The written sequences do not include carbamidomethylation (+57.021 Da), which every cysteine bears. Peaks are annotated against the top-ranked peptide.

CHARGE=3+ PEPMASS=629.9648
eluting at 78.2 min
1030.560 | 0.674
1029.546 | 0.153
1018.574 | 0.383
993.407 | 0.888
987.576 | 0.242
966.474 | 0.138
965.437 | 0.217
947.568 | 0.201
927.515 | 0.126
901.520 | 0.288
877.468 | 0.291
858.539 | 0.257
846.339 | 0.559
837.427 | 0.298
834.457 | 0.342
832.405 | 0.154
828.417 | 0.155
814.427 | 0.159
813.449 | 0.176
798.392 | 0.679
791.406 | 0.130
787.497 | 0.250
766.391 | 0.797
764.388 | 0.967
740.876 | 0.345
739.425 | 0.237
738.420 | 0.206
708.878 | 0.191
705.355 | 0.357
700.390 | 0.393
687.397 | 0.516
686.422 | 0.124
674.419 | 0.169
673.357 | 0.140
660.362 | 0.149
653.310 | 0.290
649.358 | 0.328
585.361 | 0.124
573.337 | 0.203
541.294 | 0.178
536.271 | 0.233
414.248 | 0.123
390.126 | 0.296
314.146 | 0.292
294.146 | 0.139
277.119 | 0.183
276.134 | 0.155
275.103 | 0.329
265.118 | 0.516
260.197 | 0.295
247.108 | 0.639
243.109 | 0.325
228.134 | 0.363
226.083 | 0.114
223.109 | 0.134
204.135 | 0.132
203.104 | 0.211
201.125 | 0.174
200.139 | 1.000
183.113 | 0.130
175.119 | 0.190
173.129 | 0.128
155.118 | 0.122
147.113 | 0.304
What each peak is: 147.113 [y1]; 260.197 [y2]; 536.271 [y4]; 649.358 [y5]; 764.388 [y6]; 877.468 [y7]; 705.355 [y12 2+]; 740.876 [y13 2+]; 798.392 [y14 2+]; 585.361 [y5-CH4SO]; 700.390 [y6-CH4SO]; 673.357 [y12-CH4SO 2+]; 708.878 [y13-CH4SO 2+]; 766.391 [y14-CH4SO 2+]; 275.103 [b2-H2O]; 390.126 [b3-H2O]; 846.339 [b8-H2O]; 993.407 [b9-H2O]; 265.118 [a2]
Matches:
#1 EYDAGRDGFIDLM[+15.9949]ELK [secure, 99%]
PTMs: oxidation on M13
Chemical formula: C82H126N20O29S
Monoisotopic mass: 1886.8720 Da
Error: +0.3 ppm
Species: Bos taurus
Precursor neutral mass: 1886.873 Da

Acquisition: Sample from Bos taurus. Experimental condition: material: testes parenchyma. Enzyme: trypsin. Run on Q Exactive, fragmented with HCD.